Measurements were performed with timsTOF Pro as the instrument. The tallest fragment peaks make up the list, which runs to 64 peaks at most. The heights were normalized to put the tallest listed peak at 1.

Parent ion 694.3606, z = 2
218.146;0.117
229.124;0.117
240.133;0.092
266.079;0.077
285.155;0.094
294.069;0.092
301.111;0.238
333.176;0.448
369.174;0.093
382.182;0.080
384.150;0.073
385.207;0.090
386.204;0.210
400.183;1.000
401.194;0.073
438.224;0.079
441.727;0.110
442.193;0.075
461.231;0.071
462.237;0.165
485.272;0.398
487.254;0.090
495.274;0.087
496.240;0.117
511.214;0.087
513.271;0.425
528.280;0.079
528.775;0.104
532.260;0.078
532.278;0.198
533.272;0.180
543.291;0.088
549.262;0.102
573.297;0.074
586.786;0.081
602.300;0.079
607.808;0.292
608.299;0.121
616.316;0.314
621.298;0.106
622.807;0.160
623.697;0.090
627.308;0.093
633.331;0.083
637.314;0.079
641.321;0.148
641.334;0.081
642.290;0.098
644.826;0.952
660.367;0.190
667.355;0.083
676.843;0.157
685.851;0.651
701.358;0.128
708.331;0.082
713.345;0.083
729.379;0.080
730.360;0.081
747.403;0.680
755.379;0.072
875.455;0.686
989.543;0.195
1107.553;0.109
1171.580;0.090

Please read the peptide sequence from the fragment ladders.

Charge 2+ and m/z 694.3606 put the neutral mass of the precursor at 1386.707 Da.

y series, C-terminal residue first, counted from water plus a proton (19.018):
y2 218.146: +199.128 = possibly A + K
y3 333.176: +115.030 = D
y4 461.231: +128.055 = Q
y5 532.278: +71.047 = A
y6 660.367: +128.089 = K
y7 747.403: +87.036 = S
y8 875.455: +128.052 = Q
Gap from the last y ion to MH+: 512.26 = a stretch that the mass alone does not identify

b ladder as read from the N-terminus, with a proton (1.007) as the base:
b ion 285.155: +284.148 = possibly Q + R
b ion 400.183: +115.028 = D
b ion 513.271: +113.088 = L/I
b ion 641.321: +128.050 = Q

What the steps support is <284.148>DLQSKAQD<199.128>; they leave the rest open. Mass does not tell L from I, so L stands for either.

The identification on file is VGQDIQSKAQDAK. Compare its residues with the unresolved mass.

284.148: VGQ, 284.148 by calculation
199.128: AK, 199.132 by calculation
Whole peptide: calculated 1386.710 Da, measured 1386.707.

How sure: secure
Annotation: y2 = 218.146, b3 = 285.155, GQD internal = 301.111, y3 = 333.176, b4 = 400.183, y8++ = 438.224, y4 = 461.231, a5 = 485.272, b5-NH3 = 496.240, b5 = 513.271, b10++ = 528.280, y5 = 532.278, y10-H2O++ = 543.291, y11-NH3++ = 607.808, y11++ = 616.316, b12++ = 621.298, b6 = 641.321, y12++ = 644.826, y6 = 660.367, precursor-NH3++ = 685.851, y7-H2O = 729.379, y7-NH3 = 730.360, y7 = 747.403, y8 = 875.455